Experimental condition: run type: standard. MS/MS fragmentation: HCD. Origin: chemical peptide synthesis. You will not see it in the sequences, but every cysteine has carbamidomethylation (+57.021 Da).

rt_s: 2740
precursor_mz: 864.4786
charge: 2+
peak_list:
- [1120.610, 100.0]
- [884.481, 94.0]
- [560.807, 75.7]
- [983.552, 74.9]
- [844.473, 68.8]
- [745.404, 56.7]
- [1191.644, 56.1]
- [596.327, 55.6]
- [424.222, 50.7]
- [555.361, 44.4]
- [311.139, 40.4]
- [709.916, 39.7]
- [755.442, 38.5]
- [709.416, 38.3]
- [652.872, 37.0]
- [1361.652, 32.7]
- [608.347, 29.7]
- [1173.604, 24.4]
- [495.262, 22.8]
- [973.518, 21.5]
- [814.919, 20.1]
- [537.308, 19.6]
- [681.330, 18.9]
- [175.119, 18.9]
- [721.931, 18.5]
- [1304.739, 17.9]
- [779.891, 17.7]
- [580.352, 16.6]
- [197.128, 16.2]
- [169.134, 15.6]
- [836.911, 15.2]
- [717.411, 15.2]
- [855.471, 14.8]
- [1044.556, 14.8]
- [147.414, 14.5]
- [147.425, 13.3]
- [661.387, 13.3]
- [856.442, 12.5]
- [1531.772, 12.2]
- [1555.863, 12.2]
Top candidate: FYLLAHVEAEPLVAR
Estimated confidence: near certain, 99%
Also possible: none found
PTMs: none
Chemical formula: C82H126N20O21
Calculated monoisotopic mass: 1726.9406 Da
Matched intensity: 81%
Bonds covered: 10 of 14
Precursor neutral mass: 1726.943 Da
Peaks accounted for: 175.119 is y1 +R, 555.361 is y5, 755.442 is y7 +AE, 884.481 is y8 +E, 983.552 is y9 +V, 1120.610 is y10 +H, 560.807 is y10(2+), 1191.644 is y11 +A, 596.327 is y11(2+), 1304.739 is y12 +L, 652.872 is y12(2+), 709.416 is y13(2+) +L, 311.139 is b2 +FY, 424.222 is b3 +L, 537.308 is b4 +L, 608.347 is b5 +A, 745.404 is b6 +H, 844.473 is b7 +V, 973.518 is b8 +E, 1044.556 is b9 +A, 1173.604 is b10 +E, 580.352 is a5, 717.411 is a6, 855.471 is parent-H2O(2+), 709.916 is y13(2+) iso1